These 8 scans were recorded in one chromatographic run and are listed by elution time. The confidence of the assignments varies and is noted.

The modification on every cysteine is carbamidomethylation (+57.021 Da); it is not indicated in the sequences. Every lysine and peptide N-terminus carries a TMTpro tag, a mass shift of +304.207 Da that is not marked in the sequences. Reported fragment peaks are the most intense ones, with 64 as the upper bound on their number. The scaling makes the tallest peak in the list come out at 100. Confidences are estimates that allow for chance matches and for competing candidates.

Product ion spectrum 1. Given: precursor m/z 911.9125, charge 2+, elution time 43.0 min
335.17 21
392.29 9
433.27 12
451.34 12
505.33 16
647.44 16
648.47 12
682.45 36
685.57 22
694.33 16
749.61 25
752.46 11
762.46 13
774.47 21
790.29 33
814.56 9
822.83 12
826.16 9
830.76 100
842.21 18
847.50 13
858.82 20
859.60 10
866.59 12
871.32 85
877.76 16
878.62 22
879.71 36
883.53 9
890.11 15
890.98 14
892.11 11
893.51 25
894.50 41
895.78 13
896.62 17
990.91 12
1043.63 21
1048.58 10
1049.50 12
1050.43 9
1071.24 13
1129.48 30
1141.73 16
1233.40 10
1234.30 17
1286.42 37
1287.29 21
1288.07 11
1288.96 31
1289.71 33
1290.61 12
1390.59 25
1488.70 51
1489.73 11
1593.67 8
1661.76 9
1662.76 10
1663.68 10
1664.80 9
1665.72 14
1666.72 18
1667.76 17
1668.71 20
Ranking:
1) QTCPSANYFDCR [tentative, 50%]
Assignments: 335.17 = y(2) | 433.27 = b(1) | 694.33 = b(3) | 774.47 = b(4)-NH3 | 1129.48 = y(9) | 1289.71 = y(10) | 1290.61 = y(10) iso1 | 1390.59 = y(11) | 1488.70 = b(10) | 1489.73 = b(10) iso1

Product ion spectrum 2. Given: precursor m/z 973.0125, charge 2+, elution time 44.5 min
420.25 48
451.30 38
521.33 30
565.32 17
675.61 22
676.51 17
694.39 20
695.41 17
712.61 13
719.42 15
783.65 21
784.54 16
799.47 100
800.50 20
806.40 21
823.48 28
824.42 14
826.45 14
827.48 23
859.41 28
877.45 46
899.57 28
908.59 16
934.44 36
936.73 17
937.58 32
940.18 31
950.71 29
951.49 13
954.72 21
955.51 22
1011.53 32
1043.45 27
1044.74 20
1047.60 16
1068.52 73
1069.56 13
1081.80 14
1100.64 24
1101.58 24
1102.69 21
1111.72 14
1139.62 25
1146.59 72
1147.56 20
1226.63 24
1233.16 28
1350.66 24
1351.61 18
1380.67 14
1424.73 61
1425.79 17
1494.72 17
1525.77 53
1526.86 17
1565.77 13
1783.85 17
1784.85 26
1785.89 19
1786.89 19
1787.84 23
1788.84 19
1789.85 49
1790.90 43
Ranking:
1) DTPTSAGPN[Deamidated]SFNK [confident, 99%]
Assignments: 420.25 = b(1) | 451.30 = y(1) | 521.33 = b(2) | 565.32 = y(2) | 694.39 = y(3)-H2O | 719.42 = b(4) | 799.47 = y(4) | 800.50 = y(4) iso1 | 806.40 = b(5) | 859.41 = b(6)-H2O | 877.45 = b(6) | 934.44 = b(7) | 1011.53 = y(6) | 1068.52 = y(7) | 1069.56 = y(7) iso1 | 1139.62 = y(8) | 1146.59 = b(9) | 1147.56 = b(9) iso1 | 1226.63 = y(9) | 1380.67 = b(11) | 1424.73 = y(11) | 1425.79 = y(11) iso1 | 1494.72 = b(12) | 1525.77 = y(12) | 1526.86 = y(12) iso1

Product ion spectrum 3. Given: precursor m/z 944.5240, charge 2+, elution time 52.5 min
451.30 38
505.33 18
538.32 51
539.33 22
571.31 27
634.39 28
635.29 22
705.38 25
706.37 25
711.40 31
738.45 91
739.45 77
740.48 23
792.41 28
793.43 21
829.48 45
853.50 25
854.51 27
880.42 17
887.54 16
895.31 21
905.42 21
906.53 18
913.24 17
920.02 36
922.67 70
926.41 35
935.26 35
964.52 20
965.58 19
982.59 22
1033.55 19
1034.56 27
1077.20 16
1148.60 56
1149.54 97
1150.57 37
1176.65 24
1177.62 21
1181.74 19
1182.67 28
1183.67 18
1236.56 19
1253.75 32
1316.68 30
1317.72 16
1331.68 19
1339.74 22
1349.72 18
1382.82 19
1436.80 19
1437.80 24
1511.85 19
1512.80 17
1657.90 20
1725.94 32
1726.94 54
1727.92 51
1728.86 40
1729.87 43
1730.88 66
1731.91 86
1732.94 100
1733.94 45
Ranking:
1) AEEASLQ[Deamidated]DSLSK as its M+1 isotope [fairly confident, 90%]
Assignments: 451.30 = y(1) | 505.33 = b(2) | 538.32 = y(2) | 539.33 = y(2) iso1 | 634.39 = b(3) or y(3)-NH3 | 705.38 = b(4) | 738.45 = y(4) | 792.41 = b(5) | 853.50 = y(5) | 887.54 = b(6)-H2O | 905.42 = b(6) | 935.26 = prec-H2O^2+ | 964.52 = y(6)-H2O | 982.59 = y(6) | 1034.56 = b(7) | 1149.54 = b(8) | 1150.57 = b(8) iso1 | 1182.67 = y(8) | 1183.67 = y(8) iso1 | 1236.56 = b(9) | 1253.75 = y(9) | 1331.68 = b(10)-H2O | 1349.72 = b(10) | 1382.82 = y(10) | 1436.80 = b(11) | 1511.85 = y(11) | 1512.80 = y(11) iso1

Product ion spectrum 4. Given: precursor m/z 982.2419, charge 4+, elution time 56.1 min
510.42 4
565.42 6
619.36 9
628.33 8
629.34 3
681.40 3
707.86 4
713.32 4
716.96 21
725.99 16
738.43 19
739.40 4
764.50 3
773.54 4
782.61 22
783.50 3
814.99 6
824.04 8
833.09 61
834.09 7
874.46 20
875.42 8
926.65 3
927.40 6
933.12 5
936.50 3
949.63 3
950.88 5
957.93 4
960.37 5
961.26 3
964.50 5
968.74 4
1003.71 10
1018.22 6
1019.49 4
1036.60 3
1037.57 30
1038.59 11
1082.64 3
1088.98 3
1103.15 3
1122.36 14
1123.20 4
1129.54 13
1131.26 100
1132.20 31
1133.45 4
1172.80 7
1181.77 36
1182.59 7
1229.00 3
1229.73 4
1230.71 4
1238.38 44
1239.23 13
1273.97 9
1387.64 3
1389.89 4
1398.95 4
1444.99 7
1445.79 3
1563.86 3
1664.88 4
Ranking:
1) SGTSTPTTPGSTAITPGTPPSYSSRTPGTPGTPSYPR as its M+2 isotope [fairly confident, 90%]
Assignments: 565.42 = y(11)^2+ | 619.36 = y(5) | 725.99 = b(13)^2+ | 738.43 = b(5) | 739.40 = b(5) iso1 | 782.61 = b(14)^2+ | 833.09 = b(15)^2+ | 874.46 = y(8) | 875.42 = y(8) iso1 | 936.50 = b(7) | 1019.49 = b(8)-H2O | 1037.57 = b(8) | 1038.59 = b(8) iso1 | 1129.54 = y(11) | 1563.86 = b(14) | 1664.88 = b(15)

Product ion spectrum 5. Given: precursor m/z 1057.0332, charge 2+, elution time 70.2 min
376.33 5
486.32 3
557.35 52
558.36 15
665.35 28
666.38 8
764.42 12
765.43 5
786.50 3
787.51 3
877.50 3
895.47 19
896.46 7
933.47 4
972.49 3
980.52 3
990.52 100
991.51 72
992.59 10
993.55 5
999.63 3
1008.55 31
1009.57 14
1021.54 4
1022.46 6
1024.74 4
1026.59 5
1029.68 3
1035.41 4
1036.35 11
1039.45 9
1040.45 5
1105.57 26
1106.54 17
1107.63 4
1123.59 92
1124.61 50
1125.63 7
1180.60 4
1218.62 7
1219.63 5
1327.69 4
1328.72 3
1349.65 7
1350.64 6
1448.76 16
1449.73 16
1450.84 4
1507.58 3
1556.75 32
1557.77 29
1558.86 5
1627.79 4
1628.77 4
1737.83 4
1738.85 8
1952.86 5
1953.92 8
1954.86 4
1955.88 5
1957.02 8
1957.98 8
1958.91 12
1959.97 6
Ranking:
1) ASSDVMLN[Deamidated]GFGGDAPTLR [confident, 99%]
Assignments: 376.33 = b(1) | 486.32 = y(4) | 557.35 = y(5) | 558.36 = y(5) iso1 | 665.35 = b(4) | 666.38 = b(4) iso1 | 764.42 = b(5) | 765.43 = b(5) iso1 | 786.50 = y(8) | 877.50 = b(6)-H2O | 895.47 = b(6) | 896.46 = b(6) iso1 | 933.47 = y(9) | 972.49 = y(10)-H2O | 980.52 = a(7) | 990.52 = y(10) | 991.51 = y(10) iso1 | 1008.55 = b(7) | 1009.57 = b(7) iso1 | 1105.57 = y(11) or b(8)-H2O | 1123.59 = b(8) | 1124.61 = b(8) iso1 | 1180.60 = b(9) | 1218.62 = y(12) | 1219.63 = y(12) iso1 | 1327.69 = b(10) | 1328.72 = b(10) iso1 | 1349.65 = y(13) | 1350.64 = y(13) iso1 | 1448.76 = y(14) | 1449.73 = y(14) iso1 | 1556.75 = b(13) | 1557.77 = b(13) iso1 | 1627.79 = b(14) | 1628.77 = b(14) iso1 | 1737.83 = y(17)

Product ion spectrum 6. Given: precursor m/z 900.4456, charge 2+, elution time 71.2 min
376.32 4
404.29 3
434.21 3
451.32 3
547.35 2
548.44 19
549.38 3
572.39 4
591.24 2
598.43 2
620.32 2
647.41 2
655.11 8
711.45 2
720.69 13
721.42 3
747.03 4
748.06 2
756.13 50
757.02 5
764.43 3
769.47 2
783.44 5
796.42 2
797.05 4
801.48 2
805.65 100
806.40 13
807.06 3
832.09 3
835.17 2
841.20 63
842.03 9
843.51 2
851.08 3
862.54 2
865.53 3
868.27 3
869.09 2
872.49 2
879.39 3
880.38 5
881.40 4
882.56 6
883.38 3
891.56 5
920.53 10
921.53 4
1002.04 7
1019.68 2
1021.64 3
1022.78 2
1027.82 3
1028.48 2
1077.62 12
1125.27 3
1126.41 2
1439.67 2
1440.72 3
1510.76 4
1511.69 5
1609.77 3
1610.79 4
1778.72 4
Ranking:
1) VSCLGVTDDGMAVAT [fairly confident, 90%]
Assignments: 376.32 = a(1) | 404.29 = b(1) | 764.43 = b(4) | 880.38 = y(9) | 891.56 = prec-H2O^2+ | 920.53 = b(6) | 921.53 = b(6) iso1 | 1021.64 = b(7) | 1439.67 = b(11) | 1510.76 = b(12) | 1511.69 = b(12) iso1 | 1609.77 = b(13)

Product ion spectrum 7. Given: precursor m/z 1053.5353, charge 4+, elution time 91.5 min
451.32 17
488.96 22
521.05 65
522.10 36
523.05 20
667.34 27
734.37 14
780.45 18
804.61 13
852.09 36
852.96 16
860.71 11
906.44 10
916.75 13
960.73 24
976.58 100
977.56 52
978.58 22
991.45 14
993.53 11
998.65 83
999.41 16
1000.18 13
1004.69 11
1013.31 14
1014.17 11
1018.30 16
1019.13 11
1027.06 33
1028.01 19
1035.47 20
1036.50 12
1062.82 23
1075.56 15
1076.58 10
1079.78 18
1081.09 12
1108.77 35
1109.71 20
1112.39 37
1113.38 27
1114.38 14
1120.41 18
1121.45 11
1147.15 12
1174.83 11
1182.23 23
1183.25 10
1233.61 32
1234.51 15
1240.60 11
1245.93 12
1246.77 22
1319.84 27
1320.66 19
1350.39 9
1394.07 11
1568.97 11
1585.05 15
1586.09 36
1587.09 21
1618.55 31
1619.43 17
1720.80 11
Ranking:
1) N[Deamidated]GQESGLEIGTDTIQFGAPASN[Deamidated]GNENEVVPVLSEK [tentative, 55%]
2) N[Deamidated]GQESGLEIGTDTIQFGAPASNGN[Deamidated]ENEVVPVLSEK [doubtful, 15%]
3) N[Deamidated]GQESGLEIGTDTIQFGAPASNGNEN[Deamidated]EVVPVLSEK [doubtful, 10%]
Assignments, assuming the first: 451.32 = y(1) | 488.96 = y(6)^2+ | 667.34 = y(3) | 734.37 = b(4) | 780.45 = y(4) | 960.73 = y(15)^2+ | 976.58 = y(6) | 977.56 = y(6) iso1 | 991.45 = b(7) | 998.65 = b(16)^2+ | 1027.06 = b(17)^2+ | 1062.82 = b(18)^2+ | 1075.56 = y(7) | 1076.58 = y(7) iso1 | 1108.77 = y(19)^2+ | 1120.41 = b(8) | 1121.45 = b(8) iso1 | 1174.83 = y(8) | 1182.23 = y(20)^2+ | 1233.61 = b(9) | 1234.51 = b(9) iso1 | 1568.97 = b(28)^2+ | 1618.55 = b(29)^2+ | 1720.80 = b(14)

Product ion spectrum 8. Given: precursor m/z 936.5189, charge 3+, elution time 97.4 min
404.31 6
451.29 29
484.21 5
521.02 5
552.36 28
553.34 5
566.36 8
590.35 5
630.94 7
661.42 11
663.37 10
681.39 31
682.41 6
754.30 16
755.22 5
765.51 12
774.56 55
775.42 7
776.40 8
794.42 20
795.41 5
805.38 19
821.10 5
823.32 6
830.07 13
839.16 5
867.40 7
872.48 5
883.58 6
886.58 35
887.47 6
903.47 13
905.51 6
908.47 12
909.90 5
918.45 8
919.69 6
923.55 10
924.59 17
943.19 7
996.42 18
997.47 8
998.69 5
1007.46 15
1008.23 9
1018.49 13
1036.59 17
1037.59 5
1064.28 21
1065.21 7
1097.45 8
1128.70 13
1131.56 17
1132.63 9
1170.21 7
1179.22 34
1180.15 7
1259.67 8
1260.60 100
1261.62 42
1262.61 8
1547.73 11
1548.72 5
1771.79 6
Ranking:
1) VSVAIEDLEPEN[Deamidated]GILELETK [fairly confident, 90%]
Assignments: 404.31 = b(1) | 451.29 = y(1) | 552.36 = y(2) | 553.34 = y(2) iso1 | 590.35 = b(3) | 661.42 = b(4) | 663.37 = y(3)-H2O | 681.39 = y(3) | 682.41 = y(3) iso1 | 765.51 = y(11)-H2O^2+ | 774.56 = y(11)^2+ or b(5) | 776.40 = y(4)-H2O | 794.42 = y(4) | 795.41 = y(4) iso1 | 821.10 = b(13)-H2O^2+ | 830.07 = b(13)^2+ or y(12)-H2O^2+ | 839.16 = y(12)^2+ | 886.58 = b(14)^2+ | 903.47 = b(6) | 905.51 = y(5)-H2O | 923.55 = y(5) | 943.19 = b(15)^2+ | 1007.46 = b(16)^2+ | 1018.49 = b(7) | 1036.59 = y(6) | 1037.59 = y(6) iso1 | 1064.28 = b(17)^2+ | 1128.70 = b(18)^2+ | 1131.56 = b(8) | 1170.21 = b(19)-H2O^2+ | 1179.22 = b(19)^2+ | 1260.60 = b(9) | 1261.62 = b(9) iso1 | 1547.73 = y(11) | 1548.72 = y(11) iso1 | 1771.79 = b(14)

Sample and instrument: Organism: Homo sapiens. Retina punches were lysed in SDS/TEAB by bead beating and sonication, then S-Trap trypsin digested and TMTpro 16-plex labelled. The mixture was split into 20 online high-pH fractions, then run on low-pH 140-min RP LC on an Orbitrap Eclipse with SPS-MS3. Sample conditions: material: retina (macular punch inferior to fovea); mixed in multiplex: post-mortem interval 12 h and 18 h, 7 donors; fraction: high pH fraction 21% acetonitrile. Protease for the digest: trypsin. Acquisition details: instrument Orbitrap Eclipse, fragmentation CID. Low-resolution MS/MS; allow 0.5 m/z on fragment masses.